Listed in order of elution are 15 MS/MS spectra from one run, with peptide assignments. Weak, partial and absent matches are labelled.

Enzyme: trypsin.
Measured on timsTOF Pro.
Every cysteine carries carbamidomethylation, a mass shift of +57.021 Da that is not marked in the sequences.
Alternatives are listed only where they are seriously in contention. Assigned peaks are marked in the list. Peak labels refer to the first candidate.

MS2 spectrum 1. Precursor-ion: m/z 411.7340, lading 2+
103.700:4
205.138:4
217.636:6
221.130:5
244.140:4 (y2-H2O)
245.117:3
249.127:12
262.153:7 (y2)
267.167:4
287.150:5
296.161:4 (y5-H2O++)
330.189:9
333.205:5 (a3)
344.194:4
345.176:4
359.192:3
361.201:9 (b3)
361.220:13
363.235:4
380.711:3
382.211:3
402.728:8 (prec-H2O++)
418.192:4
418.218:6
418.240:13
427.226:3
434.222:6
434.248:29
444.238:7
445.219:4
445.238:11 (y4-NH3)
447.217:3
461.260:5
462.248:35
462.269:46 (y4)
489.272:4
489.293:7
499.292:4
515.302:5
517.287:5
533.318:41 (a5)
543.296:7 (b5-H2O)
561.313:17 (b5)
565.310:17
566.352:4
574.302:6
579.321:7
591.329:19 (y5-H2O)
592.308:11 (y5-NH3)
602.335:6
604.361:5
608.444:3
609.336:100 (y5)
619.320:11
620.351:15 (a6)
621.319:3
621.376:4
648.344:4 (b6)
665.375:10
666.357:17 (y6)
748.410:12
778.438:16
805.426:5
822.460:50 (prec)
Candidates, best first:
* RGFISSR (tentative)

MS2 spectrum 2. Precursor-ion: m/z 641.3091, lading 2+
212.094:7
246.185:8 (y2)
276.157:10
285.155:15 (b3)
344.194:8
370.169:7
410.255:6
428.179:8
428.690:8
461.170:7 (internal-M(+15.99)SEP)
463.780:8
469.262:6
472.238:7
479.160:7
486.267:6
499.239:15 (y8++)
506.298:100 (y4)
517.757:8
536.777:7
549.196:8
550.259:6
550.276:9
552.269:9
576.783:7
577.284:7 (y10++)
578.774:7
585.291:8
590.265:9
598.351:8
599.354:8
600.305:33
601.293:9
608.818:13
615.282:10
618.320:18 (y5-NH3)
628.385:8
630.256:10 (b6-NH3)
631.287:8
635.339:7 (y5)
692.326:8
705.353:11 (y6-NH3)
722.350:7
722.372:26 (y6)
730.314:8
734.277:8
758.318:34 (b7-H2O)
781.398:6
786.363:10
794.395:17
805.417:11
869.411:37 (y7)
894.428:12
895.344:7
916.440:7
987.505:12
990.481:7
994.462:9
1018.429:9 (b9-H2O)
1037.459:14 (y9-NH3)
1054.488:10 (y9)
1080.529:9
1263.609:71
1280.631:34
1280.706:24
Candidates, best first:
* QVGQM(+15.99)SEPYVK (fairly confident)
PTMs: oxidation on M5
Molecular formula: C55H88N14O19S
Calculated mass: 1280.6071 Da

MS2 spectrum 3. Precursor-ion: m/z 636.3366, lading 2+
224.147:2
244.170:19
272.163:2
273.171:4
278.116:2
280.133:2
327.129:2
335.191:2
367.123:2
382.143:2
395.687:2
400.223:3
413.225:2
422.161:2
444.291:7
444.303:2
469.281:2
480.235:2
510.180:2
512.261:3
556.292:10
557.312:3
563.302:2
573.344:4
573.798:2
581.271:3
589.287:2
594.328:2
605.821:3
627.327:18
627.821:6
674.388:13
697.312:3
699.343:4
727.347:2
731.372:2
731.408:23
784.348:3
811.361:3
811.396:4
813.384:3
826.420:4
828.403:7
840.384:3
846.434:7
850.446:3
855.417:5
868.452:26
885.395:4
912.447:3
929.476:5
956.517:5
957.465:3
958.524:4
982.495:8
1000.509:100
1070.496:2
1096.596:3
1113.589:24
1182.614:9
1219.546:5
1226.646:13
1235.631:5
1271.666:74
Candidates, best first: unassigned

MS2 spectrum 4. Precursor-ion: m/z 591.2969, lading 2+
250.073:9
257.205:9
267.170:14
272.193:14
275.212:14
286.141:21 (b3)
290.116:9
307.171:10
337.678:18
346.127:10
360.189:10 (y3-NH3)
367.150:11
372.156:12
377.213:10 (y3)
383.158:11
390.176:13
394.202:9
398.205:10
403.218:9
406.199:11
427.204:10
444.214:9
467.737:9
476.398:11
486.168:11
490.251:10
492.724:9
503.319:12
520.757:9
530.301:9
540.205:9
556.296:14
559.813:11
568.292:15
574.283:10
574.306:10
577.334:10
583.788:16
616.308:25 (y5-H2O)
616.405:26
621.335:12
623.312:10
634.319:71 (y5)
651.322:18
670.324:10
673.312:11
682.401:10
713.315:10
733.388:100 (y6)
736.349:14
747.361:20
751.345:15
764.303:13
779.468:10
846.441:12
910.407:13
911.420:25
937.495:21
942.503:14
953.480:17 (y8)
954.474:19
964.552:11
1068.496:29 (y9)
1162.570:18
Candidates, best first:
* LDGYVEQTTR (fairly confident)
PTMs: none
Molecular formula: C50H80N14O19
Calculated mass: 1180.5724 Da

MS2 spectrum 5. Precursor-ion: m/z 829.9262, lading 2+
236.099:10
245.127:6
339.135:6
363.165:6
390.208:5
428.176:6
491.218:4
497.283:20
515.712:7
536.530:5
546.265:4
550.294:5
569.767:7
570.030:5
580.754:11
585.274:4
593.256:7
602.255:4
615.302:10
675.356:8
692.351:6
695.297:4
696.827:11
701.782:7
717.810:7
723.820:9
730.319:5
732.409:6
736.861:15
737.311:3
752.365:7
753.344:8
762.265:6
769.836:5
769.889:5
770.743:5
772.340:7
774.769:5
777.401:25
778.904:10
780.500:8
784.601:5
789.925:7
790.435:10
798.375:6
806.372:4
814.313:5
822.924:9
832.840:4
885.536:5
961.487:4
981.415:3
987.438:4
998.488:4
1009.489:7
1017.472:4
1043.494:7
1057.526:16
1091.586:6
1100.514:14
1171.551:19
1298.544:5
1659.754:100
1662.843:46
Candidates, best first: unknown

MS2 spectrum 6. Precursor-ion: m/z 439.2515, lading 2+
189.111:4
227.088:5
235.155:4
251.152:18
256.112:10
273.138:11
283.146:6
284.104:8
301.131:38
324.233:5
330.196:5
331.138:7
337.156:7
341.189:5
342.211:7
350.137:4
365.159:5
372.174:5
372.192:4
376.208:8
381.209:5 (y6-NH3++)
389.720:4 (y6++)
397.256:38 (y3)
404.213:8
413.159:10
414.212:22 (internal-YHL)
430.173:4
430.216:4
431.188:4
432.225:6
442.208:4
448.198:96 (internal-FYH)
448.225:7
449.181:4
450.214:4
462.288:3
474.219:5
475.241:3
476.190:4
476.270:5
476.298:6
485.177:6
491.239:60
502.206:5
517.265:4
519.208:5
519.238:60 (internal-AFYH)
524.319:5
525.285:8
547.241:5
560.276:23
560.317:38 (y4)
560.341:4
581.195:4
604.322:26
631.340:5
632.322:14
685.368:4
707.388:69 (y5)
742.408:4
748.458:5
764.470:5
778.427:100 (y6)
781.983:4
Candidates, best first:
* VAFYHLK (tentative)

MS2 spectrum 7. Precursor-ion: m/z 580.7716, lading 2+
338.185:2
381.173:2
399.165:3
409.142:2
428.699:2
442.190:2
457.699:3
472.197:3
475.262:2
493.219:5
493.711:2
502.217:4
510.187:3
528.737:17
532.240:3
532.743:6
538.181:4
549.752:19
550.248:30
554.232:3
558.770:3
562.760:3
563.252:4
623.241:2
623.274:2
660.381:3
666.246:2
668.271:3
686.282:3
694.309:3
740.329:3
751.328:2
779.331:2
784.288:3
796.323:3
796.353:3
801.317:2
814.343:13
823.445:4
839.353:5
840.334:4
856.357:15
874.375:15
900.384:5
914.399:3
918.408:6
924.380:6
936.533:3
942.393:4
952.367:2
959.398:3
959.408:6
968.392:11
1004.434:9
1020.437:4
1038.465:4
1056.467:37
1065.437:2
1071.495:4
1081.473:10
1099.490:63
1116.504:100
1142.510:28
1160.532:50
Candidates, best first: none found

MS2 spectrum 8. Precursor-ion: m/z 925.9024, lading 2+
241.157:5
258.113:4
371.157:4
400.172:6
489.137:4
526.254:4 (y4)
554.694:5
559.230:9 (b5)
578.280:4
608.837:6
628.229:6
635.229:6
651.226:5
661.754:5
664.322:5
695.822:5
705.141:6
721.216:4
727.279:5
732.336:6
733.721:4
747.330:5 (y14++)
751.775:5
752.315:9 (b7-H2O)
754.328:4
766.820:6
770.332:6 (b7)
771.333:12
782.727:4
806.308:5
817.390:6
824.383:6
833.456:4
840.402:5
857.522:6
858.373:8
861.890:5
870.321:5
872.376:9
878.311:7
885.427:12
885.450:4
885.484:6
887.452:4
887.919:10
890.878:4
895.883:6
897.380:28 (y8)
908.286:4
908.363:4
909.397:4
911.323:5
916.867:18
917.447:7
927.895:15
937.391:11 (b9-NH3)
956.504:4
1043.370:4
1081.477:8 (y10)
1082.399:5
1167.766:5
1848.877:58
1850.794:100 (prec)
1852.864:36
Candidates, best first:
* EDLNSPNPSPGGCYDTK (doubtful)

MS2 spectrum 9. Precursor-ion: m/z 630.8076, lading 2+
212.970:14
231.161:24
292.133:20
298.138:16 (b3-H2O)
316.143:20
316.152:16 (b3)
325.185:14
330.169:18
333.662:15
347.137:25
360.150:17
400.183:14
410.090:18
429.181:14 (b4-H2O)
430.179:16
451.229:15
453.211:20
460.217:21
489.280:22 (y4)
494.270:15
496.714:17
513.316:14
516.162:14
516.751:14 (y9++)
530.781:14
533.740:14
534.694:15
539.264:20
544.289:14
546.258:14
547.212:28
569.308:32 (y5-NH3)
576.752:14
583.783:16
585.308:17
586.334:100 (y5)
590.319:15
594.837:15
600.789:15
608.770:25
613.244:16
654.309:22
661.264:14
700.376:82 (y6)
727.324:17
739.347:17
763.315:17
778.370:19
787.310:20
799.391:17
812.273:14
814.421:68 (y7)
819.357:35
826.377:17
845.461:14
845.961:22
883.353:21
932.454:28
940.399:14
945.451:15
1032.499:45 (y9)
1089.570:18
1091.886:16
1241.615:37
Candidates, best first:
* DISMNNPNISR (confident)
PTMs: none
Molecular formula: C50H85N17O19S
Calculated mass: 1259.5928 Da

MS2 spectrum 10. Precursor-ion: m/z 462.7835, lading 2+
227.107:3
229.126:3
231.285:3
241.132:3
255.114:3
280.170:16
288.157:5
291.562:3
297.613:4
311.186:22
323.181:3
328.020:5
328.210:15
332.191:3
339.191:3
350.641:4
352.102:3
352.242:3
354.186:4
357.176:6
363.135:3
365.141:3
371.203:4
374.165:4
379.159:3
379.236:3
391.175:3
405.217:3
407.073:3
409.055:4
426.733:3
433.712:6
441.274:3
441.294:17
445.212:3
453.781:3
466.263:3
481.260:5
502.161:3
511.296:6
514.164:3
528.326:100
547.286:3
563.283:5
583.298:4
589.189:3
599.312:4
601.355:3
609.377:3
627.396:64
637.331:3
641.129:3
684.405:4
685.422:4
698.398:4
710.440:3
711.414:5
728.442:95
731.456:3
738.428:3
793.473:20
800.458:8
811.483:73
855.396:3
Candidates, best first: no peptide assigned

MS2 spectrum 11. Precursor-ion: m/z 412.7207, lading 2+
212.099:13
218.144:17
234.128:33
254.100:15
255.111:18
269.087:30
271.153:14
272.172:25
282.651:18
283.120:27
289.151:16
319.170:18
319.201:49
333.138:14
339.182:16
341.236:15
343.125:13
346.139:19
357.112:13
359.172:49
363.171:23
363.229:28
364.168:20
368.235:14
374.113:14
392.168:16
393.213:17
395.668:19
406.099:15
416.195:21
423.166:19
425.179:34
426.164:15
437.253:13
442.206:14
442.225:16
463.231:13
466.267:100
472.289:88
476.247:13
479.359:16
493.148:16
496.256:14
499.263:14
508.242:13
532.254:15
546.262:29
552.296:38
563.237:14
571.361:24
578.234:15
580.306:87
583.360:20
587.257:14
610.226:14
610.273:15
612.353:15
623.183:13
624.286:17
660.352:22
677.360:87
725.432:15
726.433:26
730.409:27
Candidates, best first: unidentified

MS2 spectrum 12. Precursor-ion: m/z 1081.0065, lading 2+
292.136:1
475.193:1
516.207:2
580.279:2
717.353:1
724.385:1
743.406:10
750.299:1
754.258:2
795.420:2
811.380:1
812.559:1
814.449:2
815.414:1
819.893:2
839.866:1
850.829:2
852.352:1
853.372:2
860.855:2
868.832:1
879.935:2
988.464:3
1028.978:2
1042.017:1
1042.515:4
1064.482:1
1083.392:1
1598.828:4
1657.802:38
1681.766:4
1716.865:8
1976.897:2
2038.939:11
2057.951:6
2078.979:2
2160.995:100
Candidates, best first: unknown

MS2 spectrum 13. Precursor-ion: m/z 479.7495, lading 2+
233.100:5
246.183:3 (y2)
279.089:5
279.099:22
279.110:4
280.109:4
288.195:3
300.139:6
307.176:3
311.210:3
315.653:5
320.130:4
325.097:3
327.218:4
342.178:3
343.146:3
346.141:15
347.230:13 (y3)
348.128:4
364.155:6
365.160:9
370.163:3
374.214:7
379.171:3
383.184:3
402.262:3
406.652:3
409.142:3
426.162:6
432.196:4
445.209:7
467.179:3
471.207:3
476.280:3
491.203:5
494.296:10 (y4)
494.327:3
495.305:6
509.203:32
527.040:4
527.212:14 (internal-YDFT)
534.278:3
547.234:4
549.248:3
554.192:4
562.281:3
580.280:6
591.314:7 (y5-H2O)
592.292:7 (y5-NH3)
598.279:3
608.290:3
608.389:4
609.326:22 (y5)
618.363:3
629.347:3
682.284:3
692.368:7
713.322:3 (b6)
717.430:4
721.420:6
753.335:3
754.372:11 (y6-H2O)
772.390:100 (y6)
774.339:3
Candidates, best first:
* SVYDFTVK (fairly confident)
PTMs: none
Molecular formula: C45H67N9O14
Calculated mass: 957.4807 Da

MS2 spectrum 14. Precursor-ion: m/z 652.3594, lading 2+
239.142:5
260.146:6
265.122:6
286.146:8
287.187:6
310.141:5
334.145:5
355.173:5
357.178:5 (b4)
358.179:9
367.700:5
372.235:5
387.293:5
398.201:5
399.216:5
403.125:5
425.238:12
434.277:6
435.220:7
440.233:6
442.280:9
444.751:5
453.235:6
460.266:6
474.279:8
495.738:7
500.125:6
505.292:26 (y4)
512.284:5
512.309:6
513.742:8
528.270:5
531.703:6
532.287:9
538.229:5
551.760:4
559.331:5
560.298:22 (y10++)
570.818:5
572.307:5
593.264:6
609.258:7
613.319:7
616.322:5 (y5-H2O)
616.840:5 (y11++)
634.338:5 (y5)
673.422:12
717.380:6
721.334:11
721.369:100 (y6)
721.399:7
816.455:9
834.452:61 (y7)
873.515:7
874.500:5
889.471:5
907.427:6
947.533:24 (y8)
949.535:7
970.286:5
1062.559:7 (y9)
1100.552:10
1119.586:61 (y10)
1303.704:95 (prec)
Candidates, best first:
* AIGDLISEAMKR (confident)
PTMs: none
Molecular formula: C55H98N16O18S
Calculated mass: 1302.6966 Da

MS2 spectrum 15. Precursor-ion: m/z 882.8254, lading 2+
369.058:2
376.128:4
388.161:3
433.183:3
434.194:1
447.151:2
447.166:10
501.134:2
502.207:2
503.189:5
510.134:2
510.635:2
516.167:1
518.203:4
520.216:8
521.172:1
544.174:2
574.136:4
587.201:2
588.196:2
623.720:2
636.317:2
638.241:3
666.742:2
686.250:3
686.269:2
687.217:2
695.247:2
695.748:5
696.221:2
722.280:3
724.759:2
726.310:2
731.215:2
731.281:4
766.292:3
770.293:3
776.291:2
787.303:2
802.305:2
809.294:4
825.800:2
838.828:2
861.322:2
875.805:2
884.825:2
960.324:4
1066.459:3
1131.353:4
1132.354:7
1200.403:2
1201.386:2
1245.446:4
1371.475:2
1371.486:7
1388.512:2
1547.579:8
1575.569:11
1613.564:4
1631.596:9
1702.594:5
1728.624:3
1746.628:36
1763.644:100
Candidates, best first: no confident match